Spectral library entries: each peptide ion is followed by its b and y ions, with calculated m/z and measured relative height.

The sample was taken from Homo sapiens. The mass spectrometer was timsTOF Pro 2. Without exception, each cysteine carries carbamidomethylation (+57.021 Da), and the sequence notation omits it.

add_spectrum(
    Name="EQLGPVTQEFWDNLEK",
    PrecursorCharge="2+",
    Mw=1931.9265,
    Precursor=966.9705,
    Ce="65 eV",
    mzs=[258.108, 276.155, 371.193, 389.239, 503.282, 525.267, 618.309, 725.383, 804.389, 853.441, 951.457, 982.484, 1080.500, 1208.558, 1309.606, 1408.674, 1505.727, 1562.749, 1675.833],
    intensities=[56.6, 19.5, 100.0, 59.8, 60.4, 38.4, 31.4, 24.5, 37.1, 12.0, 43.4, 30.8, 69.8, 35.8, 45.3, 26.4, 18.2, 37.7, 27.7],
    label=["b2+", "y2+", "b3+", "y3+", "y4+", "b5+", "y5+", "b7+", "y6+", "b8+", "y7+", "b9+", "y8+", "y9+", "y10+", "y11+", "y12+", "y13+", "y14+"]
)

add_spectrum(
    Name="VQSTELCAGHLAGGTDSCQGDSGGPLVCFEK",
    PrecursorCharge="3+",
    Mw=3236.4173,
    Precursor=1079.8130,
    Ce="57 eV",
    mzs=[292.131, 583.254, 633.295, 682.323, 795.407, 818.371, 842.883, 892.460, 922.899, 946.430, 949.481, 985.915, 986.928, 1006.503, 1015.439, 1083.489, 1093.535, 1116.468, 1146.505, 1173.490, 1175.015, 1196.573, 1208.562, 1210.534, 1265.583, 1267.610, 1278.558, 1290.549, 1324.631, 1381.653, 1393.642, 1411.613, 1462.136, 1482.701, 1505.652, 1553.672, 1569.682],
    intensities=[61.6, 61.6, 49.1, 57.1, 35.7, 51.8, 78.6, 74.1, 54.4, 79.4, 52.7, 68.8, 49.1, 82.1, 39.3, 55.4, 42.0, 67.9, 50.0, 71.4, 50.9, 33.9, 58.1, 38.4, 50.9, 44.7, 66.9, 64.3, 48.2, 20.5, 8.9, 100.0, 8.9, 28.6, 22.3, 8.0, 49.1],
    label=["y4++", "y4+", "y12++", "y5+", "y6+", "b7+", "b17++", "y7+", "b18++", "b9+", "y8+", "y19++", "b19++", "y9+", "b20++", "b10+", "y10+", "b22++", "y22++", "b24++", "y23++", "b11+", "y11+", "y24++", "y12+", "b12+", "b26++", "y25++", "b13+", "b14+", "y13+", "y27++", "y28++", "b15+", "y29++", "y14+", "y30++"]
)

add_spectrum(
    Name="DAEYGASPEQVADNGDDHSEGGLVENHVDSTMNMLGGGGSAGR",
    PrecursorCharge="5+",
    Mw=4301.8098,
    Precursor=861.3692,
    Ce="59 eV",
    mzs=[561.274, 618.295, 731.379, 862.420, 880.894, 920.363, 936.369, 976.463, 1051.491, 1107.503, 1147.490, 1207.504, 1295.583, 1410.610, 1428.617, 1447.597, 1734.672],
    intensities=[91.2, 64.8, 91.2, 25.3, 9.9, 70.3, 39.6, 100.0, 13.2, 54.9, 9.9, 58.3, 30.8, 41.7, 26.4, 45.0, 33.0],
    label=["y7+", "y8+", "y9+", "y10+", "y18++", "b9+", "b18++", "y11+", "y21++", "y12+", "b11+", "b24++", "y14+", "y15+", "y29++", "b14+", "b17+"]
)

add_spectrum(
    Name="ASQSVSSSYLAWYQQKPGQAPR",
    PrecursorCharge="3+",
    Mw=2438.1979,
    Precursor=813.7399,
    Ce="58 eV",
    mzs=[343.209, 374.167, 528.289, 625.342, 753.437, 853.444, 881.495, 1009.554, 1172.617, 1358.696, 1429.734, 1542.818],
    intensities=[13.7, 16.3, 30.7, 100.0, 20.7, 13.7, 17.3, 23.3, 25.0, 33.0, 17.3, 24.0],
    label=["y3+", "b4+", "y5+", "y6+", "y7+", "y14++", "y8+", "y9+", "y10+", "y11+", "y12+", "y13+"]
)

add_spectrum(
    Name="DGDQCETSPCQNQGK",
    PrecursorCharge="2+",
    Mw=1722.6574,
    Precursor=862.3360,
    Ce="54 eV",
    mzs=[576.172, 734.325, 806.262, 831.378, 893.294, 918.410, 1019.457, 1148.500, 1150.378, 1278.436, 1308.531, 1436.589],
    intensities=[32.9, 39.2, 17.1, 100.0, 28.3, 77.5, 35.0, 28.8, 10.8, 11.7, 18.3, 29.2],
    label=["b5+", "y6+", "b7+", "y7+", "b8+", "y8+", "y9+", "y10+", "b10+", "b11+", "y11+", "y12+"]
)

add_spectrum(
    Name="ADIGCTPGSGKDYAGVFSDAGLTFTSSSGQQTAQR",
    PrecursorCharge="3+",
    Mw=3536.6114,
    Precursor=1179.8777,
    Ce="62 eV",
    mzs=[949.915, 1297.613, 1322.568, 1332.100, 1398.661],
    intensities=[20.9, 100.0, 25.8, 12.4, 25.8],
    label=["b19++", "y12+", "b13+", "b27++", "y13+"]
)

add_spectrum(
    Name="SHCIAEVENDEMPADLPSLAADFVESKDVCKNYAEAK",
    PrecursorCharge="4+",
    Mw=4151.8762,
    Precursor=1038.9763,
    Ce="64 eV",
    mzs=[1284.516, 1306.586, 1321.144, 1325.652, 1369.671, 1371.107, 1412.684, 1414.623],
    intensities=[64.4, 91.9, 100.0, 66.7, 32.2, 64.4, 26.4, 64.4],
    label=["b11+", "b24++", "y24++", "y11+", "y25++", "b25++", "y12+", "b26++"]
)

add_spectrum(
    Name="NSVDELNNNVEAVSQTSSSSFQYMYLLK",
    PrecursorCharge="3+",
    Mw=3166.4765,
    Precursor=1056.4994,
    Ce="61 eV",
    mzs=[1105.575, 1192.607, 1228.544, 1279.639, 1299.581, 1366.671, 1398.650],
    intensities=[41.6, 54.5, 49.3, 100.0, 68.8, 94.8, 93.5],
    label=["y8+", "y9+", "b11+", "y10+", "b12+", "y11+", "b13+"]
)

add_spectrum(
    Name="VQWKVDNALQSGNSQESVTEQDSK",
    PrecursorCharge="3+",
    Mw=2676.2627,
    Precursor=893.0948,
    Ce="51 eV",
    mzs=[414.214, 606.273, 635.333, 641.377, 707.321, 756.404, 764.381, 806.389, 812.358, 828.410, 870.447, 892.932, 893.421, 904.419, 936.448, 941.484, 1018.954, 1022.464, 1054.568, 1132.536, 1150.522, 1182.627, 1222.570, 1225.575, 1237.554, 1269.659, 1326.680, 1351.597, 1408.619, 1440.723, 1495.651, 1527.755, 1623.709, 1655.814],
    intensities=[54.4, 45.6, 50.0, 41.8, 49.4, 100.0, 25.3, 41.1, 63.9, 36.7, 58.8, 62.0, 84.2, 12.0, 36.7, 100.0, 17.1, 68.4, 67.7, 12.7, 65.2, 32.9, 44.9, 38.0, 26.0, 12.7, 39.2, 41.1, 5.7, 20.3, 47.5, 37.4, 6.3, 12.7],
    label=["b3+", "y5+", "b11++", "b5+", "y6+", "b6+", "b14++", "y7+", "y15++", "b15++", "b7+", "b16++", "y8+", "y17++", "b17++", "b8+", "y19++", "y9+", "b9+", "y21++", "y10+", "b10+", "b22++", "y22++", "y11+", "b11+", "b12+", "y12+", "y13+", "b13+", "y14+", "b14+", "y15+", "b15+"]
)

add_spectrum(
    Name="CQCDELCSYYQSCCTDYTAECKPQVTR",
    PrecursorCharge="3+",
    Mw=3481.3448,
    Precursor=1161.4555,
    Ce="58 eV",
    mzs=[1259.028, 1339.043, 1352.663, 1554.566, 1594.561],
    intensities=[97.6, 75.6, 100.0, 30.5, 48.8],
    label=["y20++", "y21++", "y11+", "b24++", "b12+"]
)

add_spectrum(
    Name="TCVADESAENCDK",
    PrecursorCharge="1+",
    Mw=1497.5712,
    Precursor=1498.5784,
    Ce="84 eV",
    mzs=[432.191, 536.213, 665.256, 676.261, 736.293, 763.293, 823.325, 834.330, 952.368, 963.372, 1067.395, 1077.415, 1138.432, 1237.446, 1237.500, 1352.473, 1397.531],
    intensities=[23.4, 100.0, 64.8, 57.0, 45.3, 38.3, 76.6, 28.1, 63.3, 33.6, 38.3, 45.3, 10.2, 39.1, 35.2, 60.9, 20.3],
    label=["b4+", "y4+", "y5+", "b6+", "y6+", "b7+", "y7+", "b8+", "y8+", "b9+", "y9+", "b10+", "y10+", "b11+", "y11+", "b12+", "y12+"]
)

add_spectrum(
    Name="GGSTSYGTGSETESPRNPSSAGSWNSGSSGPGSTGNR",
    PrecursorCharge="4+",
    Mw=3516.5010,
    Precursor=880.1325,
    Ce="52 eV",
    mzs=[1217.042, 1271.539, 1301.513, 1332.088, 1363.599, 1375.604, 1387.082, 1398.566, 1415.593],
    intensities=[62.2, 53.7, 98.8, 80.5, 100.0, 15.9, 74.4, 65.9, 100.0],
    label=["y25++", "b26++", "b14+", "y27++", "y14+", "y28++", "b29++", "b15+", "b30++"]
)